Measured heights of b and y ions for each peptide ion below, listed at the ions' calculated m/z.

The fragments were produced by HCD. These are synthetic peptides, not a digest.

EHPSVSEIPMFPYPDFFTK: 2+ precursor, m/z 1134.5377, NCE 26
248.160, 3 y2
267.109, 45 b2
395.229, 3 y3
451.194, 3 b4
542.297, 13 y4
550.262, 14 b5
581.284, 6 y9^2
637.294, 4 b6
754.377, 22 y6
766.337, 17 b7
879.421, 94 b8
1001.487, 47 y17^2
1014.493, 38 y8
1061.485, 3 b18^2
1070.016, 6 y18^2
1161.562, 13 y9
1254.582, 19 b11
1389.655, 100 y11
1502.739, 8 y12
1514.698, 6 b13
1718.813, 7 y14

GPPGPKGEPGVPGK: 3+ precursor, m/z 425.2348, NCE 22
147.113, 1 y1
151.097, 1 y3^2
155.081, 16 b2
204.134, 1 y2
252.134, 1 b3
277.668, 8 y6^2
301.187, 12 y3
309.156, 1 b4
360.687, 1 b8^2
400.255, 1 y4
409.214, 1 b9^2
434.748, 1 y9^2
437.725, 1 b10^2
457.277, 1 y5
483.274, 2 y10^2
487.259, 1 b11^2
511.785, 6 y11^2
534.303, 1 b6
554.330, 4 y6
560.311, 100 y12^2
564.296, 1 b13^2
591.325, 1 b7
608.838, 1 y13^2
683.372, 1 y7
720.367, 3 b8
740.394, 1 y8
868.489, 1 y9
874.442, 1 b10
973.510, 1 b11

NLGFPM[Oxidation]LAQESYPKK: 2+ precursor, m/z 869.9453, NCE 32
147.113, 4 y1
228.134, 95 b2
275.208, 3 y2
285.156, 82 b3
372.261, 30 y3
432.224, 10 b4
529.277, 1 b5
535.324, 7 y4
605.810, 3 y10^2
654.337, 100 y11^2
676.312, 2 b6
727.871, 12 y12^2
751.398, 9 y6
756.382, 9 y13^2
789.396, 1 b7
812.924, 3 y14^2
860.433, 1 b8
879.457, 11 y7
950.494, 20 y8
1063.578, 17 y9
1117.535, 1 b10
1210.614, 5 y10
1307.666, 70 y11
1454.735, 2 y12
1511.756, 7 y13

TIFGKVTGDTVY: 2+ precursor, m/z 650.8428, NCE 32
182.081, 100 y1
215.139, 99 b2
281.150, 24 y2
362.207, 9 b3
382.197, 1 y3
419.229, 4 b4
460.248, 2 b9^2
510.772, 4 b10^2
547.324, 13 b5
646.392, 32 b6
655.293, 3 y6
747.440, 16 b7
754.362, 2 y7
804.461, 6 b8
882.457, 3 y8
919.488, 26 b9
939.478, 14 y9
1020.536, 46 b10
1086.547, 43 y10
1119.604, 6 b11

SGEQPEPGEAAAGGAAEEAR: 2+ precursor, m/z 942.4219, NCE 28
246.156, 7 y2
274.103, 8 b3
402.162, 22 b4
499.215, 7 b5
504.241, 6 y4
628.257, 26 b6
628.797, 43 y14^2
703.337, 9 y7
741.845, 67 y16^2
760.358, 23 y8
831.396, 17 y9
902.433, 16 y10
911.374, 10 b9
973.470, 24 y11
1124.485, 7 b12
1159.534, 8 y13
1256.587, 100 y14
1482.682, 39 y16

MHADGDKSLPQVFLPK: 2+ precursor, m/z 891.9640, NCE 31
147.113, 6 y1
244.166, 100 y2
269.107, 47 b2
340.144, 16 b3
357.250, 22 y3
455.171, 13 b4
504.318, 12 y4
590.774, 6 b11^2
627.219, 16 b6
640.309, 28 b12^2
713.843, 44 b13^2
755.314, 15 b7
757.914, 19 y14^2
770.385, 24 b14^2
826.444, 22 y15^2
828.498, 29 y7
941.582, 5 y8
955.430, 27 b9
1028.614, 11 y9
1156.709, 10 y10
1279.610, 10 b12
1328.757, 10 y12
1426.678, 14 b13
1443.784, 10 y13
1514.821, 14 y14
1539.762, 30 b14